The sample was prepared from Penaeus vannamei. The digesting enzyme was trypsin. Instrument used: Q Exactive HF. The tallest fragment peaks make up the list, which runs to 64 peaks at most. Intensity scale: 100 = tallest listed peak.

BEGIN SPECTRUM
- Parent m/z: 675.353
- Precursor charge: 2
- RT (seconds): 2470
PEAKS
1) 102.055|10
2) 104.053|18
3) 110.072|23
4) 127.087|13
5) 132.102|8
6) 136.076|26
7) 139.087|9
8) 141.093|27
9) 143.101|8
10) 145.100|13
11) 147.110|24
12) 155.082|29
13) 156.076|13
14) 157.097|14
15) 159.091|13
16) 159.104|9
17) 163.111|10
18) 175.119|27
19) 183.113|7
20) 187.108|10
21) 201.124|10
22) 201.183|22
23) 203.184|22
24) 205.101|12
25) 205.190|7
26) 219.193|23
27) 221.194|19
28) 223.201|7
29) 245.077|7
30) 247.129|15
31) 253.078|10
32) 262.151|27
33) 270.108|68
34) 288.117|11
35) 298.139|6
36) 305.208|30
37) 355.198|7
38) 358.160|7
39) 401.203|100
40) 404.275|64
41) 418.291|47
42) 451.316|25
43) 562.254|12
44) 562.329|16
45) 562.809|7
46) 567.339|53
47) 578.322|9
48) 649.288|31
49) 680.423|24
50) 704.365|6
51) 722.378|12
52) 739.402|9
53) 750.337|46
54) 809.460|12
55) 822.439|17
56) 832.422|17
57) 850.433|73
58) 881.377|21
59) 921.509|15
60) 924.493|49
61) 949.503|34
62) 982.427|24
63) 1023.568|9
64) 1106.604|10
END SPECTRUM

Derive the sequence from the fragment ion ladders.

The 2+ precursor at m/z 675.353 corresponds to a neutral mass of 1348.691 Da.

Stepping through the y ions from the C-terminus, beginning from water plus a proton (19.018):
y1 132.102: +113.084 = L/I
y2 247.129: +115.027 = D
y4 401.203: +154.074 = a gap (could be G + P, in either order)
The whole peptide (MH+) lies 948.50 above the last y ion, matching an unresolved gap

The b-ion series, read from the N-terminus, with a start of 1.007 (one proton):
b1 418.291: +417.284 = L/I with the terminal +304.21
b2 578.322: +160.031 = C(+57.02)
b4 722.378: +144.056 = a gap (could be G + S, in either order)
b5 850.433: +128.055 = Q
b6 949.503: +99.070 = V

From these steps alone: (itraq8)-LC(cam)[gap 144.056]QV[gap 154.074]DL. L is written for L/I.

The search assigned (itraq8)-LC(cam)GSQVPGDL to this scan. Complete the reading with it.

144.056: GS, 144.053 by calculation
154.074: PG, 154.074 by calculation
Whole peptide: calculated 1348.696 Da, measured 1348.691.

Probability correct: 99%
Peak identities:
132.102,y1+
247.129,y2+
401.203,y4+
418.291,b1+
578.322,b2+
722.378,b4+
850.433,b5+
949.503,b6+
704.365,b4-H2O+
832.422,b5-H2O+
822.439,a5+
921.509,a6+
270.108,internal PGD